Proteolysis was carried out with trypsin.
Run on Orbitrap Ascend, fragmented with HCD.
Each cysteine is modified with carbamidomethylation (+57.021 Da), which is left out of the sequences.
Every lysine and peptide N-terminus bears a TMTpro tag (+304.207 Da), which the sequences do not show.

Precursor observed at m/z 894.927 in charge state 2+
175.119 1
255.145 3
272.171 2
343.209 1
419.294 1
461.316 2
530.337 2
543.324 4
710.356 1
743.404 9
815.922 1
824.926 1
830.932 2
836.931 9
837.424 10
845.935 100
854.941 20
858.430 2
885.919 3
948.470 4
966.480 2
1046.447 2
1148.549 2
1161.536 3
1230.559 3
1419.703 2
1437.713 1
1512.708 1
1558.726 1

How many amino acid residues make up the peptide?
Peptide length = 13 residues.

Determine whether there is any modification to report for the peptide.
Yes, the peptide bears phosphorylation on S2.

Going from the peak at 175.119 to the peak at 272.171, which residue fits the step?
gap=97.052; residue=proline (P); residue mass=97.053

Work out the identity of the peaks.
175.12: y1 +R | 272.17: y2 +P | 343.21: y3 +A | 543.32: y5 +SL | 743.40: y7 +AE | 858.43: y8 +D | 1161.54: y11 +SSE | 461.32: b1 +R | 1046.45: b6 | 255.15: y2-NH3 | 1230.56: y12-H3PO4 | 530.34: b2-H3PO4 | 948.47: b6-H3PO4 | 1148.55: b8-H3PO4 | 1419.70: b11-H3PO4 | 710.36: b11-H3PO4++ | 845.94: prec-H3PO4++ | 885.92: prec-H2O++

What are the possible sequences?
RS[+79.9663]SSEDAESLAPR
Certainty: 95%

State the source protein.
La-related protein 7 (LARP7, Q4G0J3), residues 297 to 309.

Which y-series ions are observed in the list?
y1, y2, y3, y5, y7, y8 and y11.

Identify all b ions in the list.
b1 and b6.

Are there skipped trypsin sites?
missed=1; after R1.